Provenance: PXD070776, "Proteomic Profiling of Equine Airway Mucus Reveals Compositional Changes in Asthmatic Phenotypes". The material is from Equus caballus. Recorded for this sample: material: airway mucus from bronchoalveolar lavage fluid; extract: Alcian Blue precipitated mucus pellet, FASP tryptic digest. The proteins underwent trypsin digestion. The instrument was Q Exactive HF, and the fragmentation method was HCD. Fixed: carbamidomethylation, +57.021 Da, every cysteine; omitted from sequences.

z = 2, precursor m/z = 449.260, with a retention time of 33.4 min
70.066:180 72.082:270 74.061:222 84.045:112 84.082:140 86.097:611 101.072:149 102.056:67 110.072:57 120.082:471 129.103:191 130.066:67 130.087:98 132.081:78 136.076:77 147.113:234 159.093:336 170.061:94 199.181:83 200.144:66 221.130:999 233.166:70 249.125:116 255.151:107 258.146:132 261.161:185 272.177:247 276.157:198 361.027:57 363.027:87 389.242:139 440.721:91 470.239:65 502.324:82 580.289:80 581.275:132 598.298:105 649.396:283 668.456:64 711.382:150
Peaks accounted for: 147.113 y1 | 276.157 y2 | 389.242 y3 | 502.324 y4 | 649.396 y5 | 249.125 b2 | 129.103 y1-H2O | 130.087 y1-NH3 | 258.146 y2-H2O | 74.061 a1 | 221.130 a2 | 233.166 internal FL-CO | 261.161 internal FL | 84.045 imm(E-H2O) | 84.082 imm(K-NH3) | 86.097 imm(L/I) | 102.056 imm(E) | 120.082 imm(F)
Sequences that fit:
* TFFLIEK 0.99
Molecular formula: C45H68N8O11 | Calculated mass: 896.5008 Da | Explained intensity: 62% | Precursor neutral mass: 896.505 Da